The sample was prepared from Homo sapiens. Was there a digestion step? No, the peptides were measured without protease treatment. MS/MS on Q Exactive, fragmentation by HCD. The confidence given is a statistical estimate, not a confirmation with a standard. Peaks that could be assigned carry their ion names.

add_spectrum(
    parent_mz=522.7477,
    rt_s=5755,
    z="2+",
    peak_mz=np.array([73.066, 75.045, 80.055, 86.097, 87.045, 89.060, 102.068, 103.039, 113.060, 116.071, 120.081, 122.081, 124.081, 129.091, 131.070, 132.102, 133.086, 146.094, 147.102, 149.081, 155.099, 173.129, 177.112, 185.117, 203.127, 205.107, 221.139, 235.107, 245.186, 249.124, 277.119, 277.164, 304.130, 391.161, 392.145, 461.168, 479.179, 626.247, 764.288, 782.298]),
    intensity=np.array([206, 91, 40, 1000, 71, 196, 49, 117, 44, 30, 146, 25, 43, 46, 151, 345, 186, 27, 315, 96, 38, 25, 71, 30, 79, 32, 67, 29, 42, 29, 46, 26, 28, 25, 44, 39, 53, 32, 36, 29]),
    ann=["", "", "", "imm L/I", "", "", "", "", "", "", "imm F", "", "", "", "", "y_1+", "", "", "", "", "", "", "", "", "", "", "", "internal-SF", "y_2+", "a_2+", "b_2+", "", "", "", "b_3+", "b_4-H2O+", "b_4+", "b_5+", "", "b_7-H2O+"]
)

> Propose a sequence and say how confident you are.
FEDSFSSIL, firm

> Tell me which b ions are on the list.
b2, b3, b4 and b5.

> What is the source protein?
Nuclear factor erythroid 2-related factor 2 (NFE2L2, Q16236), residues 250 to 258.

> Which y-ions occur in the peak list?
y1 and y2.